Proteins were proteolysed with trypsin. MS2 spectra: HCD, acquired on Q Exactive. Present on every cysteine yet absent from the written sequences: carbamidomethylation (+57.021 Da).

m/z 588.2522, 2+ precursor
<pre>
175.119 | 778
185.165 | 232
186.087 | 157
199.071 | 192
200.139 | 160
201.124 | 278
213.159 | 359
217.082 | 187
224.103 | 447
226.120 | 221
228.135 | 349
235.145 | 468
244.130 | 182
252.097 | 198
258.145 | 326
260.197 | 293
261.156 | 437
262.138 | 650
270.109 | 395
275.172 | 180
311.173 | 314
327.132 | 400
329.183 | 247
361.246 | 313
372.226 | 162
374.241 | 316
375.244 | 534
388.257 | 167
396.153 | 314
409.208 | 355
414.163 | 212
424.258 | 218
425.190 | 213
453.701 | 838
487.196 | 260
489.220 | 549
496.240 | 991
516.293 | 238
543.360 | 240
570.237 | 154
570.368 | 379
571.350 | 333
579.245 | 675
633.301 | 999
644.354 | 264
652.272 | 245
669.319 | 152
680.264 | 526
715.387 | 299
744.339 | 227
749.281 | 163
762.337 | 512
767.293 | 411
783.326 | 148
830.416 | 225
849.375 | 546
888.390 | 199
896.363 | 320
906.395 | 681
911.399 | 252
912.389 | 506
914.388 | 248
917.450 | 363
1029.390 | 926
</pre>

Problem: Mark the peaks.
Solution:
199.07 b2
217.08 internal-SE
244.13 y2-H2O
252.10 b3-H2O
262.14 y2
270.11 b3
327.13 b4
396.15 b5-H2O
409.21 y3
414.16 b5
425.19 y7++
453.70 y8++
487.20 internal-HSFD
489.22 y9++
496.24 y4
579.25 prec-H2O++
633.30 y5
652.27 a7
680.26 b7
749.28 b8-H2O
762.34 y6
767.29 b8
849.38 y7
888.39 y8-H2O
906.40 y8
1029.39 b10

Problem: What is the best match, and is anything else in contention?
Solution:
1) [-17.0265]-QSAGSEHSFDK (99%)
Likely interfering peptide: SGLSDAQAAQAR (2+), giving y1 175.12, b3 258.15, y5 516.29, y7 715.39, y8 830.42